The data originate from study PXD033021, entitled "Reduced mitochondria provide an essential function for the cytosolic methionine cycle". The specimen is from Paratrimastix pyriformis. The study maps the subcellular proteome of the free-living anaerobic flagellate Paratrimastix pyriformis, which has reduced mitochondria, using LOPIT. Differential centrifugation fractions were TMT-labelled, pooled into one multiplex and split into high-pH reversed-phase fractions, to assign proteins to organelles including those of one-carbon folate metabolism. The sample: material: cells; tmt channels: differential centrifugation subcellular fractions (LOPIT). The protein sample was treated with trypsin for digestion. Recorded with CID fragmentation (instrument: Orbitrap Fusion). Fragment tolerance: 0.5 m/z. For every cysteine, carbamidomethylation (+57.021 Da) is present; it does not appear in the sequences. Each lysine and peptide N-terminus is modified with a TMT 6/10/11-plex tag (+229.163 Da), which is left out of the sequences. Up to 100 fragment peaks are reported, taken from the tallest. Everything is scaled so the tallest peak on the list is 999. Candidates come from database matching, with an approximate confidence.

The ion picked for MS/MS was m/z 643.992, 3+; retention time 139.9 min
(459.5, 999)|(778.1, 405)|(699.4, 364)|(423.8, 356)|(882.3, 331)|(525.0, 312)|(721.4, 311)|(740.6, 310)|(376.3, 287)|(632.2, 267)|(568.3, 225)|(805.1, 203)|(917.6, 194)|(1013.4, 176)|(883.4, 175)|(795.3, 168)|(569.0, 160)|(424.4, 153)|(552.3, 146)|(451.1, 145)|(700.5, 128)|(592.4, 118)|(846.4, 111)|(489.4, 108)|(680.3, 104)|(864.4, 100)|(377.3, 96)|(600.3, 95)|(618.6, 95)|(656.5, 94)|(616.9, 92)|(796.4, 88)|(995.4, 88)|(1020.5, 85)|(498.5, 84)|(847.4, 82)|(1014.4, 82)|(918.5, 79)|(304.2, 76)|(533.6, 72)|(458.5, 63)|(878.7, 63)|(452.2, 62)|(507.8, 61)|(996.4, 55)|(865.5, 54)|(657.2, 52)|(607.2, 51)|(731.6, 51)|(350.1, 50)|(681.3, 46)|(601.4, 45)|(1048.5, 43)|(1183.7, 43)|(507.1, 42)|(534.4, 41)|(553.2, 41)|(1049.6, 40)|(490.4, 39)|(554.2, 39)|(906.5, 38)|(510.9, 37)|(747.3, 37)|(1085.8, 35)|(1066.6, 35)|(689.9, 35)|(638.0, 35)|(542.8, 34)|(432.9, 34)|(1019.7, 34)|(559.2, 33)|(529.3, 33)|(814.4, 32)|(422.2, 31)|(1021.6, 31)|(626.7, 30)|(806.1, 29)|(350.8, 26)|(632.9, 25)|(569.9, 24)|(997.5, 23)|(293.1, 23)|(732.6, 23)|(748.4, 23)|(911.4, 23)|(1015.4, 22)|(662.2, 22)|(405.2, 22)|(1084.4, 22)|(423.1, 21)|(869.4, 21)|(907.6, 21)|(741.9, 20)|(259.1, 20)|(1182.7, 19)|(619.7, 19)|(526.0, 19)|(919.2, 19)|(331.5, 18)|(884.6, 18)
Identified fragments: 304.2: y2 +ER | 451.1: y3 +F | 552.3: y4 +T | 680.3: y5 +Q | 795.3: y6 +D | 882.3: y7 +S | 1013.4: y8 +M | 1084.4: y9 +A | 542.8: y9^2 | 529.3: b3 +DIA | 600.3: b4 +A | 699.4: b5 +V | 846.4: b6 +F | 423.8: b6^2 | 917.6: b7 +A | 459.5: b7^2 | 1048.5: b8 +M | 525.0: b8^2 | 568.3: b9^2 +S | 740.6: b12^2 +DQT | 662.2: y5-18 | 995.4: y8-18 | 805.1: b13-18^2 | 553.2: y4 isotope | 601.4: b4 isotope | 681.3: y5 isotope | 700.5: b5 isotope | 796.4: y6 isotope | 883.4: y7 isotope | 918.5: b7 isotope | 996.4: y8-18 isotope | 1014.4: y8 isotope
Call: DIAAVFAMSDQTFER - 99%
Molecular formula: C82[13C]4H133N20[15N]O27S
Intensity explained: 55%
Backbone bonds with an ion: 11 of 14
Protein: Glutamine synthetase (PAPYR_6825, A0ABQ8UJ02)
Organism: Paratrimastix pyriformis
Neutral mass: 1928.954 Da
Order taken from the database: D1-A3, E14-R15